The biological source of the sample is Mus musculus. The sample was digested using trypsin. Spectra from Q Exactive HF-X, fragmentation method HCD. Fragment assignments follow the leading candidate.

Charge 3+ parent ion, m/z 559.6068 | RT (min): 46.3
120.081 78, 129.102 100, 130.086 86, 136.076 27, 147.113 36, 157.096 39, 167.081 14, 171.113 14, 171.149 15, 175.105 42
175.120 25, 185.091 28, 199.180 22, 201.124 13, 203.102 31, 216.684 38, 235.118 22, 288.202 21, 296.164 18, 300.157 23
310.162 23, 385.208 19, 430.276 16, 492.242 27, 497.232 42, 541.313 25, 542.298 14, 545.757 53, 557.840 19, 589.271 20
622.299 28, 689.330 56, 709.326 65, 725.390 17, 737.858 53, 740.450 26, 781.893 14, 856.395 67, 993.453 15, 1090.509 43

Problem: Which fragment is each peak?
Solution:
175.120 → y1
622.299 → y6
709.326 → y7
856.395 → y8
993.453 → y9
497.232 → y9²⁺
1090.509 → y10
545.757 → y10²⁺
589.271 → y11²⁺
689.330 → y13²⁺
737.858 → y14²⁺
492.242 → y14³⁺
203.102 → b2
300.157 → b3
185.091 → b2-H2O
175.105 → a2
201.124 → SL internal
235.118 → PH internal
385.208 → PSLS internal
120.081 → imm. F

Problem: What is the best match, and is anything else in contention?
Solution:
- TTPSLSPHFSSATMGR (99%)